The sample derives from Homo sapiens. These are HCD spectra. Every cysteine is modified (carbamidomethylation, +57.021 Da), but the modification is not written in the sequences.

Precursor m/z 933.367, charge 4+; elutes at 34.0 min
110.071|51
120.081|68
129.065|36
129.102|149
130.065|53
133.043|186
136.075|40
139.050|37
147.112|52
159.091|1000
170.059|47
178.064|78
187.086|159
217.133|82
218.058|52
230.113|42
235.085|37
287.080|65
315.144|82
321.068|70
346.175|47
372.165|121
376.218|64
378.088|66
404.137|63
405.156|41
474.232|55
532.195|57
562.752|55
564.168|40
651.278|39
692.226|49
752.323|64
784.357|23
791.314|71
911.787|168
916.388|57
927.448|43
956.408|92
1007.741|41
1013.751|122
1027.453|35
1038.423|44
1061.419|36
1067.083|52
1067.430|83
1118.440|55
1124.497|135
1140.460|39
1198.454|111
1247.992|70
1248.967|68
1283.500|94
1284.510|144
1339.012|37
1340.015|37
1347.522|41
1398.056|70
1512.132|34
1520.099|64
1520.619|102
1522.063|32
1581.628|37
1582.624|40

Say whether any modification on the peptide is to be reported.
No, there is none to report.

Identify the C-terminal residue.
Lysine, i.e. K.

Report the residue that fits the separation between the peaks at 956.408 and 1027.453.
They sit 71.045 apart, and that matches alanine (A) (residue mass 71.037).

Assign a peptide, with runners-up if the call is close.
GAWGCCPFTQAVCCEDHIHCCPAGFTCDTQK
Confidence: very high

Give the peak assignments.
110.071 (imm(H)); 120.081 (imm(F)); 129.065 (b2); 129.102 (y1-18); 133.043 (imm(C(cam))); 147.112 (y1); 159.091 (imm(W)); 218.058 (int. GC); 230.113 (int. TQ); 315.144 (b3); 321.068 (int. CC); 346.175 (int. PFT); 372.165 (b4); 376.218 (y3); 378.088 (int. GCC); 404.137 (int. WGC); 405.156 (int. CPF); 474.232 (int. PFTQ); 532.195 (b5); 562.752 (y10^2+); 564.168 (int. WGCC); 651.278 (y5); 692.226 (b6); 752.323 (y6); 791.314 (y13^2+); 916.388 (y15^2+); 956.408 (y8); 1013.751 (y25^3+); 1027.453 (y9); 1038.423 (y17^2+); 1067.083 (y26^3+); 1118.440 (y18^2+); 1124.497 (y10); 1198.454 (y19^2+); 1247.992 (y20^2+); 1283.500 (y21^2+); 1284.510 (y11); 1339.012 (y22-17^2+); 1347.522 (y22^2+); 1398.056 (y23^2+); 1520.099 (y25^2+); 1581.628 (y13); 1582.624 (y13 isotope)